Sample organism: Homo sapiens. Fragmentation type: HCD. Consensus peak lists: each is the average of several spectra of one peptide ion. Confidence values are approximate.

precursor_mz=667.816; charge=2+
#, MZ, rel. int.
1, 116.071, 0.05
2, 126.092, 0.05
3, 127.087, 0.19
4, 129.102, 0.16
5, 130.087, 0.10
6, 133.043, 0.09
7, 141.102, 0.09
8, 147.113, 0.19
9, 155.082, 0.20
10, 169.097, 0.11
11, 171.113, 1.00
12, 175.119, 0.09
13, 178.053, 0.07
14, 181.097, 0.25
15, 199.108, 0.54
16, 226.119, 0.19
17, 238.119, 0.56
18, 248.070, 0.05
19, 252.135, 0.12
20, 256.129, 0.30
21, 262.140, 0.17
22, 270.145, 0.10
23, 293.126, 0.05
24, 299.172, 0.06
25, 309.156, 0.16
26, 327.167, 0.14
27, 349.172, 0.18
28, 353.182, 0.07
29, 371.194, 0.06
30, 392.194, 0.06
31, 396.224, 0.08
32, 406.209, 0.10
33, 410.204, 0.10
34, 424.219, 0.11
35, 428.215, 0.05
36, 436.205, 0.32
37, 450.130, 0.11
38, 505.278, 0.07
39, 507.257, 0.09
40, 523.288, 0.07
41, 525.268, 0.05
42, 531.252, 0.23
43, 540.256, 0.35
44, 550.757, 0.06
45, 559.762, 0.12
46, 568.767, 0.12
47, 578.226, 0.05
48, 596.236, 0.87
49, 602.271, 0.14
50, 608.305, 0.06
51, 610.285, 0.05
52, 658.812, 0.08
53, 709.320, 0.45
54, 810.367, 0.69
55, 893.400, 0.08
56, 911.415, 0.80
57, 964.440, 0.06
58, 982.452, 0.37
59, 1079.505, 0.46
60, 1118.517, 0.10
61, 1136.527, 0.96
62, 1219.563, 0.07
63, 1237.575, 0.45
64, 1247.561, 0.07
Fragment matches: {"147.113": "y1 +K", "262.140": "y2 +D", "349.172": "y3 +S", "436.205": "y4 +S", "596.236": "y5 +C[+57.0215]", "709.320": "y6 +I", "810.367": "y7 +T", "911.415": "y8 +T", "982.452": "y9 +A", "1079.505": "y10 +P", "540.256": "y10²⁺", "1136.527": "y11 +G", "568.767": "y11²⁺", "1237.575": "y12 +T", "199.108": "b2 +PT", "256.129": "b3 +G", "353.182": "b4 +P", "424.219": "b5 +A", "525.268": "b6 +T", "129.102": "y1-H2O", "130.087": "y1-NH3", "578.226": "y5-H2O", "893.400": "y8-H2O", "964.440": "y9-H2O", "531.252": "y10-H2O²⁺", "1118.517": "y11-H2O", "559.762": "y11-H2O²⁺", "1219.563": "y12-H2O", "610.285": "y12-H2O²⁺", "181.097": "b2-H2O", "238.119": "b3-H2O", "406.209": "b5-H2O", "507.257": "b6-H2O", "608.305": "b7-H2O", "171.113": "a2", "396.224": "a5", "658.812": "p-H2O²⁺", "127.087": "internal GP-CO", "141.102": "internal PA-CO", "155.082": "internal GP", "169.097": "internal PA", "226.119": "internal GPA", "248.070": "internal C[+57.0215]S", "252.135": "internal PAT-H2O", "270.145": "internal PAT", "327.167": "internal TGPA", "371.194": "internal PATT", "450.130": "internal C[+57.0215]SSD", "133.043": "immonium C(cam)"}
Peptide: PTGPATTIC[+57.0215]SSDK (confidence 99%)
PTMs: carbamidomethylation on C9
Matched intensity: 91%
Cleavages seen: 12 of 12